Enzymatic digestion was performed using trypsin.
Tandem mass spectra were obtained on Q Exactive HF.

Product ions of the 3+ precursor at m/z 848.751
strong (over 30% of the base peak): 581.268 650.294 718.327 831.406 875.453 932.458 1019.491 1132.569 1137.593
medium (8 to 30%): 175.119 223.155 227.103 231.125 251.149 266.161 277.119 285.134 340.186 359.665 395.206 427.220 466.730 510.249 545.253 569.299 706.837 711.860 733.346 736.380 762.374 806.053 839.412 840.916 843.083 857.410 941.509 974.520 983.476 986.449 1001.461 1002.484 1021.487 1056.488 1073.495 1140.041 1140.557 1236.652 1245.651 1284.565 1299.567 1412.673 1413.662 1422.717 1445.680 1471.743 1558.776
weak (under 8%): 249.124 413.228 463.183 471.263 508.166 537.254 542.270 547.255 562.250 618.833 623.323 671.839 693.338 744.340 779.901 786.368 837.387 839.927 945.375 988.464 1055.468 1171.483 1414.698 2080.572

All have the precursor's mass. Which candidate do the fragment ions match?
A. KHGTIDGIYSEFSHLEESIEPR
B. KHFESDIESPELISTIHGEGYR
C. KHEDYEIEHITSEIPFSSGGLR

Final answer: B, KHFESDIESPELISTIHGEGYR.

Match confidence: 0.99
Matched peaks:
175.12: y1
223.16: int. IH-CO
227.10: int. PE
249.12: int. FE-CO
251.15: int. IH
266.16: b2
277.12: int. FE
285.13: int. HF
340.19: int. PEL
359.67: y6++
395.21: y3
413.23: b3
427.22: int. IESP
466.73: y8++
510.25: y9++
537.25: b9++
542.27: b4
581.27: y5
623.32: y11++
650.29: b11++
706.84: b12++
718.33: y6
736.38: y13++
744.34: b6
779.90: y14++
806.05: y21+++
831.41: y7
839.41: b7-H2O
843.08: p-NH3+++
857.41: b7
932.46: y8
986.45: b8
1001.46: y9-H2O
1019.49: y9
1055.47: b9-H2O
1073.50: b9
1132.57: y10
1140.04: y20++
1245.65: y11
1299.57: b11
1412.67: b12
1471.74: y13
1558.78: y14